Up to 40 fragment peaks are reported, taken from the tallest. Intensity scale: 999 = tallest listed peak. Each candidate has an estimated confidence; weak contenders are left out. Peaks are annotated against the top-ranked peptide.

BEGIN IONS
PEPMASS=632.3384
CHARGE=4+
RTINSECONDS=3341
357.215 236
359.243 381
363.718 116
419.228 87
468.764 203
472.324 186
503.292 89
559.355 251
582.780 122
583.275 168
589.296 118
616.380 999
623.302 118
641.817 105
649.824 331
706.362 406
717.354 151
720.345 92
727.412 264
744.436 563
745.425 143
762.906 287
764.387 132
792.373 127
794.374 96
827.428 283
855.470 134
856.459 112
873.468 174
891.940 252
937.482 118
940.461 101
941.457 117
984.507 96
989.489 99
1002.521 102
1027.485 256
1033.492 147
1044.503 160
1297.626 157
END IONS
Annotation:
359.24  y3+
472.32  y4+
559.36  y5+
616.38  y6+
744.44  y7+
873.47  y8+
1002.52  y9+
937.48  y17++
357.22  b3+
649.82  b12++
706.36  b13++
762.91  b14++
827.43  b15++
891.94  b16++
727.41  y7-NH3+
363.72  y7-H2O++
855.47  y8-H2O+
856.46  y8-NH3+
Peptide: KLDPAQSASREN[Deamidated]LLEEQGSIALR
Assignment confidence: fairly high, 85%
Molecular formula: C106H180N32O39 | Theoretical neutral mass: 2525.3085 Da | Error: +6.3 ppm | Share of listed intensity explained: 64% | Taxon: Homo sapiens | Precursor neutral mass: 2525.324 Da

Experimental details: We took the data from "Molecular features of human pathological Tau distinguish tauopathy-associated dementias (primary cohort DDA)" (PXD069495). Derived from Homo sapiens. The sample: material: cerebral cortex; clinical group: Alzheimer disease; extract: sarkosyl-insoluble fraction. The enzyme used for digestion was trypsin. The mass spectrometer used for acquisition was timsTOF Pro.